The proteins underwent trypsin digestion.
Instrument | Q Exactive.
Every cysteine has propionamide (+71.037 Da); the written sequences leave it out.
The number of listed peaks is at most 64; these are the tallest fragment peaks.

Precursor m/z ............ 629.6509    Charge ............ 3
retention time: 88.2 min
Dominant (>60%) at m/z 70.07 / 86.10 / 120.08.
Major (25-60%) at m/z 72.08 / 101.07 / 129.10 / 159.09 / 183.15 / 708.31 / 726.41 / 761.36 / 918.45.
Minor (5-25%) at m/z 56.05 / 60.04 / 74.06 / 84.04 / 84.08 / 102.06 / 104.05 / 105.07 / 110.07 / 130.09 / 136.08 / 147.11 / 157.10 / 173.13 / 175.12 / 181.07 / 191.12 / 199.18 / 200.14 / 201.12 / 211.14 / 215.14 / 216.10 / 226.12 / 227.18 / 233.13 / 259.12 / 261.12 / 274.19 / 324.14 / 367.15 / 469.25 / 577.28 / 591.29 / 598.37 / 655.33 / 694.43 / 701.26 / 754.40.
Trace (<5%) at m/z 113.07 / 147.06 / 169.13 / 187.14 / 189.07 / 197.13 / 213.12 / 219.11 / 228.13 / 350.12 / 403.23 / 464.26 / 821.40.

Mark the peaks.
y1 +R 175.12; y2 +V 274.19; y3 +E 403.23; y4 +C 577.28; y5 +M 708.31; y6 +L 821.40; y7 +P 918.45; b2 +AF 219.11; b4 +IH 469.25; b5 +W 655.33; b6 +V 754.40; a2 191.12; a6 726.41; int. PL-CO 183.15; int. PL 211.14; int. SQ 216.10; int. QP 226.12; int. HW 324.14; immonium S 60.04; immonium P 70.07; immonium V 72.08; immonium E-H2O 84.04; immonium L/I 86.10; immonium Q 101.07; immonium E 102.06; immonium M 104.05; immonium H 110.07; immonium F 120.08; immonium W 159.09

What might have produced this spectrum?
AFIHWVSQPLMCEVR - 99%

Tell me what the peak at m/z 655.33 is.
At m/z 655.33 the ion is b5, which denotes the first 5 residues (AFIHW), charge 1+.

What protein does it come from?
Glutamine--tRNA ligase (QARS1, P47897), residues 676 to 690.

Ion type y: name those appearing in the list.
y1, y2, y3, y4, y5, y6 and y7.